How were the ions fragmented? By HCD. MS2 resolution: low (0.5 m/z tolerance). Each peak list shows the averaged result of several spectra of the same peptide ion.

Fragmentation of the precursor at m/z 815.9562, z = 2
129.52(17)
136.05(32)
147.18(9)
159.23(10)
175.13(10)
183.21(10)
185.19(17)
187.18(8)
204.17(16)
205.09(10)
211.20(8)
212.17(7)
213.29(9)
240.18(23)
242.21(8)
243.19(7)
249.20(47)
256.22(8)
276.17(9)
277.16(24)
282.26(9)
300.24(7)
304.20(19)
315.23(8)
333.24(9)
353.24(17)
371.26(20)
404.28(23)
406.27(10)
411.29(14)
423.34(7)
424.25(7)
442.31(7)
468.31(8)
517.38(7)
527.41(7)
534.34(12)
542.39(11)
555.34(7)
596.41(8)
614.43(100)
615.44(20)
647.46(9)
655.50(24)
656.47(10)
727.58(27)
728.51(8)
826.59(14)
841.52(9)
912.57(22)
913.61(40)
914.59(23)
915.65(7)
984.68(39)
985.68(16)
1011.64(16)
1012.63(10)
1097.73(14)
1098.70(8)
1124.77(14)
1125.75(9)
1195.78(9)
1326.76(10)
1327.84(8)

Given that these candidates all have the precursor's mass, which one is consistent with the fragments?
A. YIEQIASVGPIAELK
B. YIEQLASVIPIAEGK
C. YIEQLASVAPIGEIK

Answer: B, YIEQLASVIPIAEGK. Number of matched b and y ions: 10 for A, 15 for B and 11 for C.

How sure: 0.99
Labelled peaks:
* 147.18 = y1
* 187.18 = y2-17
* 204.17 = y2
* 249.20 = a2
* 277.16 = b2
* 315.23 = y3-18
* 333.24 = y3
* 404.28 = y4
* 406.27 = b3
* 534.34 = b4
* 596.41 = y6-18
* 614.43 = y6
* 615.44 = y6 isotope
* 647.46 = b5
* 727.58 = y7
* 728.51 = y7 isotope
* 826.59 = y8
* 913.61 = y9
* 914.59 = y9 isotope
* 984.68 = y10
* 985.68 = y10 isotope
* 1097.73 = y11
* 1098.70 = y11 isotope